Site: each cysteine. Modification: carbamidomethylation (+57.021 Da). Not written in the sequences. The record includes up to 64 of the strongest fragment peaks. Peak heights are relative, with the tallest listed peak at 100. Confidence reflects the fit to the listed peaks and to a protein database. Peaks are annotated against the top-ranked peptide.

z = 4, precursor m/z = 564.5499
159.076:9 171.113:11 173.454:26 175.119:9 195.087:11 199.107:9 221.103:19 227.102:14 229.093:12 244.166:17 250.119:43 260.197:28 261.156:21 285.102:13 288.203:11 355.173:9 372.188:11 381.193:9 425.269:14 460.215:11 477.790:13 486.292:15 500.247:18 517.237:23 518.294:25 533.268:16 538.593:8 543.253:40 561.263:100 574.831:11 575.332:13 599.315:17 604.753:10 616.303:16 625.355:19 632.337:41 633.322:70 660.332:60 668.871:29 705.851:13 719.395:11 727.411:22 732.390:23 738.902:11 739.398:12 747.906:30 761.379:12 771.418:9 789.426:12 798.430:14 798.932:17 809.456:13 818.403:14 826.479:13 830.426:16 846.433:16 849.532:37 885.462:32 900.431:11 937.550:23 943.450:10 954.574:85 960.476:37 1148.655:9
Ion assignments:
* 261.156 = y2 +NK
* 954.574 = y8
* 477.790 = y8++
* 1148.655 = y10 +GH
* 574.831 = y10++
* 625.355 = y11++ +T
* 668.871 = y12++ +S
* 719.395 = y13++ +T
* 747.906 = y14++ +G
* 798.430 = y15++ +T
* 460.215 = b4
* 561.263 = b5 +T
* 660.332 = b6 +V
* 761.379 = b7 +T
* 381.193 = b7++
* 818.403 = b8 +G
* 372.188 = y3-H2O
* 937.550 = y8-NH3
* 738.902 = y14-H2O++
* 739.398 = y14-NH3++
* 789.426 = y15-H2O++
* 543.253 = b5-H2O
* 533.268 = a5
* 632.337 = a6
* 159.076 = int. TG
* 195.087 = int. GH
* 575.332 = y10++ iso1
* 798.932 = y15++ iso1
Top candidate: DRSTTVTGTSTGHPVRVIENK (confidence 0.99)
Mods: none
Chemical formula: C93H159N31O34
Precursor mass error: +1.7 ppm
Explained intensity: 49%
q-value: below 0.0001
Protein: Putative enoyl-[acyl-carrier-protein] reductase II (fabI, D5RC53)

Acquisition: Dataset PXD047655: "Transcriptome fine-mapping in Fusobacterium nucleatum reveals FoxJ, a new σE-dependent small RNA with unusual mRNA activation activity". The biological material was derived from Fusobacterium nucleatum subsp. nucleatum ATCC 23726. The sample: strain: ATCC 23726; material: cells; genome: NZ_CP028109.1. Protease for the digest: trypsin. Instrument = Orbitrap Fusion; fragmentation = HCD.